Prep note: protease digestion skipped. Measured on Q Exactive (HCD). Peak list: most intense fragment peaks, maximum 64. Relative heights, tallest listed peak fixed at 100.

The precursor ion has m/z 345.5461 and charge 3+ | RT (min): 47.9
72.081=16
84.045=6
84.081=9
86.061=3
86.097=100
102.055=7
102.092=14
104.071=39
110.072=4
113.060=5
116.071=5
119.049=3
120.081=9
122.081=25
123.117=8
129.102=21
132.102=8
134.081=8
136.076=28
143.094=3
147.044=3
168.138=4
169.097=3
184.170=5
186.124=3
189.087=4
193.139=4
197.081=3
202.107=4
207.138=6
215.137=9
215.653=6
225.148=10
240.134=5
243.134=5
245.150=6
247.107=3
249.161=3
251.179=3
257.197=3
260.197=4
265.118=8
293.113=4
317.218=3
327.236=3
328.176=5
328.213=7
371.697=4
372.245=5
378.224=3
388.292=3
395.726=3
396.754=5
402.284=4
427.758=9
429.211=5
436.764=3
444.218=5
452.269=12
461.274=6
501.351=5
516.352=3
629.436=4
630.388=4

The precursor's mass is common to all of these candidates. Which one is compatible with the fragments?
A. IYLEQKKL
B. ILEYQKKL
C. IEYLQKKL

Answer: C

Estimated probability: 99%
Assignments: {"imm E-H2O": 84.045, "imm K-NH3": 84.081, "imm L/I": 86.097, "imm E": 102.055, "y1": 132.102, "imm Y": 136.076, "a2": 215.137, "b2": 243.134, "y2": 260.197, "y3": 388.292, "y6(2+)": 396.754, "b7(2+)": 452.269, "y7(2+)": 461.274, "y4": 516.352, "y5": 629.436}